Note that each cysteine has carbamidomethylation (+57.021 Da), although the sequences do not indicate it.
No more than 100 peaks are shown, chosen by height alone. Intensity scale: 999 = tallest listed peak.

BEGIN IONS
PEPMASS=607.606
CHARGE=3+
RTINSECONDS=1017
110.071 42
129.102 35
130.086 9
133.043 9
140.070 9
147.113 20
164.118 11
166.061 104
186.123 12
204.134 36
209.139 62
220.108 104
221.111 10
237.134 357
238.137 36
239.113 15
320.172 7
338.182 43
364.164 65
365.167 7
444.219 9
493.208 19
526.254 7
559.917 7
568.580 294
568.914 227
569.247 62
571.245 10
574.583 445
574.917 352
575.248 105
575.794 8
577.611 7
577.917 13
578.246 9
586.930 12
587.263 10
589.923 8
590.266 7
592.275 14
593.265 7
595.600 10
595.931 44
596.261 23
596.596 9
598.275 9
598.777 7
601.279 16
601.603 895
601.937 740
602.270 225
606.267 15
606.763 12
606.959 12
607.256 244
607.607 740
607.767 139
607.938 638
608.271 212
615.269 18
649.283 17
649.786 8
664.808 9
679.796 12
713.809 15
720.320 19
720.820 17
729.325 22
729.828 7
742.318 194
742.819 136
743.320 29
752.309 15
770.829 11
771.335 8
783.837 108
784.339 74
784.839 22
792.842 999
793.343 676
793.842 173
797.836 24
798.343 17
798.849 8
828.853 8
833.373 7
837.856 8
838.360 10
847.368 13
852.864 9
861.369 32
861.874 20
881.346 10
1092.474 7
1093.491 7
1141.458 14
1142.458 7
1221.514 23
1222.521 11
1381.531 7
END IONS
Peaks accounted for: 147.113 is y1 +K; 204.134 is y2 +G; 364.164 is y3 +C; 493.208 is y4 +E; 592.275 is y5 +V; 752.309 is y6 +C; 881.346 is y7 +E; 1141.458 is y9 +PY; 649.283 is y10(2+) +R; 713.809 is y11(2+) +E; 742.318 is y12(2+) +G; 792.842 is y13(2+) +T; 861.369 is y14(2+) +H; 574.583 is y14(3+); 237.134 is b2 +VH; 338.182 is b3 +T; 615.269 is b10(2+); 664.808 is b11(2+) +V; 729.325 is b12(2+) +E; 837.856 is b14(2+) +CG; 129.102 is y1-H2O; 130.086 is y1-NH3; 186.123 is y2-H2O; 783.837 is y13-H2O(2+); 852.864 is y14-NH3(2+); 320.172 is b3-H2O; 526.254 is b9-H2O(2+); 720.320 is b12-H2O(2+); 828.853 is b14-H2O(2+); 209.139 is a2; 601.603 is prec-H2O(3+); 607.607 is prec(3+); 239.113 is int. HT; 444.219 is int. TGER; 110.071 is H immonium; 133.043 is C(cam) immonium; 238.137 is b2 iso1; 365.167 is y3 iso1; 574.917 is y14(3+) iso1; 575.248 is y14(3+) iso2; 601.937 is prec-H2O(3+) iso1; 602.270 is prec-H2O(3+) iso2; 607.938 is prec(3+) iso1; 608.271 is prec(3+) iso2; 649.786 is y10(2+) iso1; 720.820 is b12-H2O(2+) iso1; 729.828 is b12(2+) iso1; 742.819 is y12(2+) iso1; 743.320 is y12(2+) iso2; 784.339 is y13-H2O(2+) iso1; 784.839 is y13-H2O(2+) iso2; 793.343 is y13(2+) iso1; 793.842 is y13(2+) iso2; 838.360 is b14(2+) iso1; 861.874 is y14(2+) iso1; 1142.458 is y9 iso1
Best match: VHTGERPYECVECGK (99%)
Chemical formula: C75H117N23O26S2
Calculated mass: 1819.7982 Da
Explained intensity: 83%
Cleavages seen: 13 of 14
Observed mass: 1819.796 Da
Residues the ladder does not order: P7-Y8

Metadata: Experimental condition: run type: standard. The peptide ions were fragmented by HCD. Origin: chemical peptide synthesis.